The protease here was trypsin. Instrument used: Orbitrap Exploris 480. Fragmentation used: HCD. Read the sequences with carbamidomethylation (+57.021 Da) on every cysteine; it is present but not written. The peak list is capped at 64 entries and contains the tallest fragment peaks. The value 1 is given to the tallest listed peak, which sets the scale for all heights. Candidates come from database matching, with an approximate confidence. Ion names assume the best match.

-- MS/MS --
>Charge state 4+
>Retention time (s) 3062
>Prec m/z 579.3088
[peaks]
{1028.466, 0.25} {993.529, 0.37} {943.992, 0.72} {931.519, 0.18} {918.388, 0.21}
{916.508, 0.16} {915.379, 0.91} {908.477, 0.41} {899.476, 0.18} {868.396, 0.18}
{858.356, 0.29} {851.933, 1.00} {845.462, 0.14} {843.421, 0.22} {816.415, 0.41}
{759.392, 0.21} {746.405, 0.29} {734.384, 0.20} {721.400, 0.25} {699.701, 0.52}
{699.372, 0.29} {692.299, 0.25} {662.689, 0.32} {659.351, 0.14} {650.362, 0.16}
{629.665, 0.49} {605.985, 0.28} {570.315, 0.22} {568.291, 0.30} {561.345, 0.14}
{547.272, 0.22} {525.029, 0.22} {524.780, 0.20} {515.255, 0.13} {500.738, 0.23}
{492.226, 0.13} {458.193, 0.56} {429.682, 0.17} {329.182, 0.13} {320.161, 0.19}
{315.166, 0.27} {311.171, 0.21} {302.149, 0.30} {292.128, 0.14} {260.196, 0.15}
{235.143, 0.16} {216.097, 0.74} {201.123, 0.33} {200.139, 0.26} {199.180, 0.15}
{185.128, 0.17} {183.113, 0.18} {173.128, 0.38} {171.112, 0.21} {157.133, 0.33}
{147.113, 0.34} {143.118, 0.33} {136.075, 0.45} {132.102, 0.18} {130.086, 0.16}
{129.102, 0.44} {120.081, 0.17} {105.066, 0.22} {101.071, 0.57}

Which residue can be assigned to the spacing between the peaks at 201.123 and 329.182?
The spacing of 128.059 matches glutamine (Q), whose residue mass is 128.059.

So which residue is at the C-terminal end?
Lysine, i.e. K.

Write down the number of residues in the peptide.
Peptide length = 22 residues.

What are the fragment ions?
101.071	immonium Q
129.102	y1-H2O+
130.086	y1-NH3+
143.118	internal VA-CO
147.113	y1+
157.133	internal AI-CO
171.112	internal VA
173.128	a2+
183.113	b2-H2O+
185.128	internal AI
200.139	internal AK
201.123	b2+
216.097	internal SQ
311.171	b3-H2O+
315.166	internal SQV
329.182	b3+
547.272	y5+
568.291	y16+++
605.985	y17+++
629.665	y18+++
659.351	y12++
662.689	y19+++
734.384	y21+++
746.405	y7+
759.392	y14++
816.415	y15++
843.421	y16-NH3++
851.933	y16++
899.476	y17-H2O++
908.477	y17++
943.992	y18++
993.529	y19++

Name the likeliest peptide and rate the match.
ISQVAIANAEKESQVAKAEAEK (99%)

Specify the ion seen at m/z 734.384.
The ion observed at m/z 734.384 is y21+++. It represents the last 21 residues (SQVAIANAEKESQVAKAEAEK), charge 3+.

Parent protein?
SPFH/Band 7/PHB domain protein (HMPREF2531_01841, A0A139LJH3, Bacteroides intestinalis), residues 259 to 280 (shared; other genes: 11).